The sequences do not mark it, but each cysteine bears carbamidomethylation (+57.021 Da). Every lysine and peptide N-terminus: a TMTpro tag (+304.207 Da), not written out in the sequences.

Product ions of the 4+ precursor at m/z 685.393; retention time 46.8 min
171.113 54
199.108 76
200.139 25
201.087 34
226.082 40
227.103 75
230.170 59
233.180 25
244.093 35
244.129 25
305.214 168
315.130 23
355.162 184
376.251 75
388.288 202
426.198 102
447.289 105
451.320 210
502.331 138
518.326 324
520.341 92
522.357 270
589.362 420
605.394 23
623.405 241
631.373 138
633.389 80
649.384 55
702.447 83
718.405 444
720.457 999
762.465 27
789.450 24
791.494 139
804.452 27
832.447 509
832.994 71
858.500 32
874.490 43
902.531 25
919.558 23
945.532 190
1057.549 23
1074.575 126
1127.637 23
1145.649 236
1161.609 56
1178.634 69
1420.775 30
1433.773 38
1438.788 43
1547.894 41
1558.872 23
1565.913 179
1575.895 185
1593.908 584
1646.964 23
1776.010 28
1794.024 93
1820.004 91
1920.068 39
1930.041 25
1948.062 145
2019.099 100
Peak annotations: 720.46 y_4, 1593.91 b_10, 832.45 b_6, 718.41 b_5, 589.36 b_4, 518.33 b_3, 522.36 y_2, 623.41 y_3, 1145.65 y_8, 451.32 y_1, 945.53 b_7, 1575.90 b_10-H2O, 355.16 internal PEQ, 1565.91 a_10, 305.21 cleaved tag, 1948.06 b_13, 791.49 y_5, 502.33 internal SK-H2O, 631.37 internal ESK-H2O, 1074.58 b_8, 447.29 b_2, 426.20 internal PEQA, 2019.10 b_14, 1794.02 y_11, 520.34 internal SK, 1820.00 b_12, 702.45 y_4-H2O, 199.11 internal PT, 227.10 internal PE, 376.25 b_1, 832.99 y_10²⁺, 1161.61 b_9, 649.38 internal ESK, 171.11 internal PT-CO, 226.08 internal EN-H2O, 1920.07 a_13, 244.09 internal EN, 201.09 internal AE, 1776.01 y_11-H2O, 804.45 a_6, 762.47 internal LESK, 1930.04 b_13-H2O, 902.53 y_6-NH3, 1127.64 y_8-H2O, 919.56 y_6, 1646.96 y_10-H2O, 315.13 internal AEN, 1057.55 b_8-NH3, 605.39 y_3-H2O
Candidate peptides: {"AAAAENLESKPEQAPTAK": "very strong"}
Modified residues: only the fixed ones
Molecular formula: C101[13C]21H203N25[15N]6O38
Matched intensity: 91%
Cleavages seen: 16 of 17
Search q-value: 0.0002
Measured neutral mass: 2737.543 Da
Order taken from the database: P11-E12

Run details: Species: Rattus norvegicus. Experimental condition: material: hippocampus; time: young adult (8 weeks old at start); tmt mix: ethanol gavage and water gavage rats; fraction: 23. The digestion used trypsin. Instrument of acquisition: Q Exactive HF.